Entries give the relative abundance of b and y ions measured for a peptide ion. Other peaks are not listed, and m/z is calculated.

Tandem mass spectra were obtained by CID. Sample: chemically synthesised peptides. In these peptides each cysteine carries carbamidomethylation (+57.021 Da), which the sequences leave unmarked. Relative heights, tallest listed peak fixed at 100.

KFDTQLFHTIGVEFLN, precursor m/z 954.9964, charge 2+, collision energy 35
m/z = 391.198 | rel_int = 4 | ion = b3+
m/z = 393.213 | rel_int = 2 | ion = y3+
m/z = 522.256 | rel_int = 4 | ion = y4+
m/z = 620.304 | rel_int = 2 | ion = b5+
m/z = 621.324 | rel_int = 2 | ion = y5+
m/z = 645.348 | rel_int = 2 | ion = y11++
m/z = 678.346 | rel_int = 4 | ion = y6+
m/z = 694.372 | rel_int = 8 | ion = b12++
m/z = 709.377 | rel_int = 1 | ion = y12++
m/z = 733.388 | rel_int = 6 | ion = b6+
m/z = 758.893 | rel_int = 21 | ion = b13++
m/z = 759.901 | rel_int = 3 | ion = y13++
m/z = 791.430 | rel_int = 3 | ion = y7+
m/z = 832.428 | rel_int = 42 | ion = b14++
m/z = 880.456 | rel_int = 34 | ion = b7+
m/z = 888.970 | rel_int = 100 | ion = b15++
m/z = 890.949 | rel_int = 4 | ion = y15++
m/z = 892.477 | rel_int = 6 | ion = y8+
m/z = 1017.515 | rel_int = 11 | ion = b8+
m/z = 1029.536 | rel_int = 7 | ion = y9+
m/z = 1118.563 | rel_int = 5 | ion = b9+
m/z = 1176.605 | rel_int = 4 | ion = y10+
m/z = 1231.647 | rel_int = 18 | ion = b10+
m/z = 1288.668 | rel_int = 3 | ion = b11+
m/z = 1289.689 | rel_int = 4 | ion = y11+
m/z = 1387.737 | rel_int = 19 | ion = b12+
m/z = 1516.779 | rel_int = 5 | ion = b13+
m/z = 1518.795 | rel_int = 5 | ion = y13+

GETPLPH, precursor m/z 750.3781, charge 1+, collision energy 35
m/z = 253.130 | rel_int = 100 | ion = y2+
m/z = 366.214 | rel_int = 4 | ion = y3+
m/z = 385.172 | rel_int = 3 | ion = b4+
m/z = 463.266 | rel_int = 98 | ion = y4+
m/z = 498.256 | rel_int = 9 | ion = b5+
m/z = 564.314 | rel_int = 97 | ion = y5+
m/z = 595.309 | rel_int = 10 | ion = b6+

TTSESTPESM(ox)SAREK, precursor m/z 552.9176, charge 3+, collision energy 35
m/z = 203.103 | rel_int = 5 | ion = b2+
m/z = 525.748 | rel_int = 3 | ion = y9++
m/z = 576.272 | rel_int = 2 | ion = y10++
m/z = 619.788 | rel_int = 6 | ion = y11++
m/z = 684.309 | rel_int = 6 | ion = y12++
m/z = 727.825 | rel_int = 100 | ion = y13++
m/z = 778.349 | rel_int = 3 | ion = y14++

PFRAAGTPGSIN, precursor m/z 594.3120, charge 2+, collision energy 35
m/z = 246.145 | rel_int = 4 | ion = y2+
m/z = 401.230 | rel_int = 6 | ion = b3+
m/z = 428.227 | rel_int = 8 | ion = b9++
m/z = 471.743 | rel_int = 12 | ion = b10++
m/z = 472.267 | rel_int = 13 | ion = b4+
m/z = 487.251 | rel_int = 91 | ion = y5+
m/z = 528.285 | rel_int = 87 | ion = b11++
m/z = 543.304 | rel_int = 26 | ion = b5+
m/z = 545.786 | rel_int = 14 | ion = y11++
m/z = 588.299 | rel_int = 8 | ion = y6+
m/z = 600.325 | rel_int = 5 | ion = b6+
m/z = 701.373 | rel_int = 100 | ion = b7+
m/z = 716.357 | rel_int = 2 | ion = y8+
m/z = 787.394 | rel_int = 6 | ion = y9+
m/z = 855.447 | rel_int = 5 | ion = b9+
m/z = 942.479 | rel_int = 12 | ion = b10+
m/z = 943.496 | rel_int = 13 | ion = y10+
m/z = 1055.563 | rel_int = 14 | ion = b11+

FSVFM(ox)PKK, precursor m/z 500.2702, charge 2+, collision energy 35
m/z = 147.113 | rel_int = 6 | ion = y1+
m/z = 235.108 | rel_int = 33 | ion = b2+
m/z = 275.208 | rel_int = 2 | ion = y2+
m/z = 333.686 | rel_int = 2 | ion = y5++
m/z = 334.176 | rel_int = 6 | ion = b3+
m/z = 372.261 | rel_int = 34 | ion = y3+
m/z = 383.220 | rel_int = 48 | ion = y6++
m/z = 427.217 | rel_int = 35 | ion = b7++
m/z = 481.245 | rel_int = 6 | ion = b4+
m/z = 519.296 | rel_int = 24 | ion = y4+
m/z = 628.280 | rel_int = 17 | ion = b5+
m/z = 666.364 | rel_int = 100 | ion = y5+
m/z = 765.433 | rel_int = 95 | ion = y6+
m/z = 852.465 | rel_int = 26 | ion = y7+
m/z = 853.428 | rel_int = 29 | ion = b7+

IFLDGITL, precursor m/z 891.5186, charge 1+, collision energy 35
m/z = 261.160 | rel_int = 3 | ion = b2+
m/z = 374.244 | rel_int = 3 | ion = b3+
m/z = 489.271 | rel_int = 5 | ion = b4+
m/z = 518.282 | rel_int = 40 | ion = y5+
m/z = 546.292 | rel_int = 42 | ion = b5+
m/z = 631.366 | rel_int = 100 | ion = y6+
m/z = 659.376 | rel_int = 67 | ion = b6+
m/z = 760.424 | rel_int = 75 | ion = b7+
m/z = 778.435 | rel_int = 7 | ion = y7+

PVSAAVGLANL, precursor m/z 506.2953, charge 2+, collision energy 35
m/z = 246.145 | rel_int = 11 | ion = y2+
m/z = 284.160 | rel_int = 1 | ion = b3+
m/z = 317.182 | rel_int = 16 | ion = y3+
m/z = 355.198 | rel_int = 2 | ion = b4+
m/z = 426.235 | rel_int = 17 | ion = b5+
m/z = 430.266 | rel_int = 5 | ion = y4+
m/z = 487.287 | rel_int = 98 | ion = y5+
m/z = 525.303 | rel_int = 100 | ion = b6+
m/z = 582.325 | rel_int = 5 | ion = b7+
m/z = 586.356 | rel_int = 13 | ion = y6+
m/z = 657.393 | rel_int = 3 | ion = y7+
m/z = 695.409 | rel_int = 27 | ion = b8+
m/z = 728.430 | rel_int = 2 | ion = y8+
m/z = 766.446 | rel_int = 17 | ion = b9+
m/z = 880.489 | rel_int = 13 | ion = b10+

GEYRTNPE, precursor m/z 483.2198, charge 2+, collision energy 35
m/z = 187.071 | rel_int = 4 | ion = b2+
m/z = 245.113 | rel_int = 89 | ion = y2+
m/z = 359.156 | rel_int = 4 | ion = y3+
m/z = 361.167 | rel_int = 2 | ion = b6++
m/z = 390.188 | rel_int = 4 | ion = y6++
m/z = 409.693 | rel_int = 19 | ion = b7++
m/z = 454.709 | rel_int = 3 | ion = y7++
m/z = 460.204 | rel_int = 9 | ion = y4+
m/z = 506.236 | rel_int = 6 | ion = b4+
m/z = 607.283 | rel_int = 5 | ion = b5+
m/z = 616.305 | rel_int = 3 | ion = y5+
m/z = 721.326 | rel_int = 100 | ion = b6+
m/z = 779.368 | rel_int = 17 | ion = y6+

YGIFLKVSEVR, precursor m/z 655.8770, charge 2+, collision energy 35
m/z = 221.092 | rel_int = 5 | ion = b2+
m/z = 274.187 | rel_int = 63 | ion = y2+
m/z = 334.176 | rel_int = 15 | ion = b3+
m/z = 359.216 | rel_int = 6 | ion = y6++
m/z = 403.230 | rel_int = 9 | ion = y3+
m/z = 415.758 | rel_int = 4 | ion = y7++
m/z = 481.245 | rel_int = 16 | ion = b4+
m/z = 489.293 | rel_int = 30 | ion = y8++
m/z = 490.262 | rel_int = 49 | ion = y4+
m/z = 545.835 | rel_int = 21 | ion = y9++
m/z = 568.821 | rel_int = 1 | ion = b10++
m/z = 574.345 | rel_int = 15 | ion = y10++
m/z = 589.330 | rel_int = 81 | ion = y5+
m/z = 594.329 | rel_int = 12 | ion = b5+
m/z = 717.425 | rel_int = 100 | ion = y6+
m/z = 722.424 | rel_int = 6 | ion = b6+
m/z = 821.492 | rel_int = 19 | ion = b7+
m/z = 830.509 | rel_int = 60 | ion = y7+
m/z = 908.524 | rel_int = 5 | ion = b8+
m/z = 977.578 | rel_int = 41 | ion = y8+
m/z = 1037.567 | rel_int = 38 | ion = b9+
m/z = 1090.662 | rel_int = 2 | ion = y9+
m/z = 1136.635 | rel_int = 6 | ion = b10+
m/z = 1147.683 | rel_int = 2 | ion = y10+

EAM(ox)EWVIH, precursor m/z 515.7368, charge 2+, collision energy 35
m/z = 156.077 | rel_int = 9 | ion = y1+
m/z = 201.087 | rel_int = 4 | ion = b2+
m/z = 269.161 | rel_int = 32 | ion = y2+
m/z = 342.179 | rel_int = 1 | ion = y5++
m/z = 348.122 | rel_int = 2 | ion = b3+
m/z = 368.229 | rel_int = 100 | ion = y3+
m/z = 415.697 | rel_int = 30 | ion = y6++
m/z = 451.215 | rel_int = 6 | ion = y7++
m/z = 477.165 | rel_int = 2 | ion = b4+
m/z = 554.309 | rel_int = 43 | ion = y4+
m/z = 663.244 | rel_int = 3 | ion = b5+
m/z = 683.351 | rel_int = 32 | ion = y5+
m/z = 762.313 | rel_int = 4 | ion = b6+
m/z = 830.387 | rel_int = 8 | ion = y6+
m/z = 875.397 | rel_int = 3 | ion = b7+
m/z = 901.424 | rel_int = 6 | ion = y7+

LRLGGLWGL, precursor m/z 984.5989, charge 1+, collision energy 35
m/z = 375.203 | rel_int = 3 | ion = y3+
m/z = 383.277 | rel_int = 2 | ion = b3+
m/z = 440.298 | rel_int = 1 | ion = b4+
m/z = 497.319 | rel_int = 2 | ion = b5+
m/z = 610.404 | rel_int = 4 | ion = b6+
m/z = 715.414 | rel_int = 3 | ion = y7+
m/z = 796.483 | rel_int = 5 | ion = b7+
m/z = 853.504 | rel_int = 15 | ion = b8+
m/z = 871.515 | rel_int = 100 | ion = y8+

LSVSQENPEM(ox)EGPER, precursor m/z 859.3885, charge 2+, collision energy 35
m/z = 401.214 | rel_int = 7 | ion = y3+
m/z = 458.236 | rel_int = 24 | ion = y4+
m/z = 480.708 | rel_int = 5 | ion = y8++
m/z = 515.282 | rel_int = 5 | ion = b5+
m/z = 587.278 | rel_int = 14 | ion = y5+
m/z = 644.325 | rel_int = 7 | ion = b6+
m/z = 666.280 | rel_int = 5 | ion = y11++
m/z = 709.796 | rel_int = 24 | ion = y12++
m/z = 734.314 | rel_int = 12 | ion = y6+
m/z = 758.368 | rel_int = 24 | ion = b7+
m/z = 759.330 | rel_int = 36 | ion = y13++
m/z = 802.846 | rel_int = 10 | ion = y14++
m/z = 960.409 | rel_int = 100 | ion = y8+
m/z = 984.463 | rel_int = 5 | ion = b9+
m/z = 1074.452 | rel_int = 57 | ion = y9+
m/z = 1131.499 | rel_int = 7 | ion = b10+
m/z = 1203.495 | rel_int = 29 | ion = y10+
m/z = 1260.541 | rel_int = 12 | ion = b11+
m/z = 1317.563 | rel_int = 5 | ion = b12+
m/z = 1331.553 | rel_int = 7 | ion = y11+
m/z = 1418.585 | rel_int = 7 | ion = y12+
m/z = 1543.658 | rel_int = 12 | ion = b14+

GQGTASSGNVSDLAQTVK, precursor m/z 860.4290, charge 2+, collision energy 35
m/z = 246.181 | rel_int = 1 | ion = y2+
m/z = 344.156 | rel_int = 3 | ion = b4+
m/z = 347.229 | rel_int = 20 | ion = y3+
m/z = 415.194 | rel_int = 7 | ion = b5+
m/z = 475.287 | rel_int = 25 | ion = y4+
m/z = 480.772 | rel_int = 1 | ion = y9++
m/z = 502.226 | rel_int = 5 | ion = b6+
m/z = 546.325 | rel_int = 40 | ion = y5+
m/z = 589.258 | rel_int = 5 | ion = b7+
m/z = 609.820 | rel_int = 3 | ion = y12++
m/z = 646.279 | rel_int = 3 | ion = b8+
m/z = 653.336 | rel_int = 6 | ion = y13++
m/z = 659.409 | rel_int = 46 | ion = y6+
m/z = 688.854 | rel_int = 9 | ion = y14++
m/z = 739.378 | rel_int = 12 | ion = y15++
m/z = 760.322 | rel_int = 9 | ion = b9+
m/z = 767.889 | rel_int = 24 | ion = y16++
m/z = 774.436 | rel_int = 34 | ion = y7+
m/z = 831.918 | rel_int = 6 | ion = y17++
m/z = 861.468 | rel_int = 2 | ion = y8+
m/z = 946.422 | rel_int = 5 | ion = b11+
m/z = 960.536 | rel_int = 43 | ion = y9+
m/z = 1061.449 | rel_int = 17 | ion = b12+
m/z = 1074.579 | rel_int = 30 | ion = y10+
m/z = 1131.600 | rel_int = 89 | ion = y11+
m/z = 1174.533 | rel_int = 11 | ion = b13+
m/z = 1218.632 | rel_int = 77 | ion = y12+
m/z = 1245.571 | rel_int = 13 | ion = b14+
m/z = 1305.664 | rel_int = 100 | ion = y13+
m/z = 1373.629 | rel_int = 11 | ion = b15+
m/z = 1376.702 | rel_int = 37 | ion = y14+
m/z = 1474.677 | rel_int = 4 | ion = b16+
m/z = 1477.749 | rel_int = 4 | ion = y15+
m/z = 1534.771 | rel_int = 9 | ion = y16+
m/z = 1573.745 | rel_int = 8 | ion = b17+

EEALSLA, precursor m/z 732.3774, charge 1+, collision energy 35
m/z = 290.171 | rel_int = 2 | ion = y3+
m/z = 330.130 | rel_int = 9 | ion = b3+
m/z = 403.255 | rel_int = 5 | ion = y4+
m/z = 443.214 | rel_int = 13 | ion = b4+
m/z = 474.292 | rel_int = 5 | ion = y5+
m/z = 530.246 | rel_int = 26 | ion = b5+
m/z = 643.330 | rel_int = 100 | ion = b6+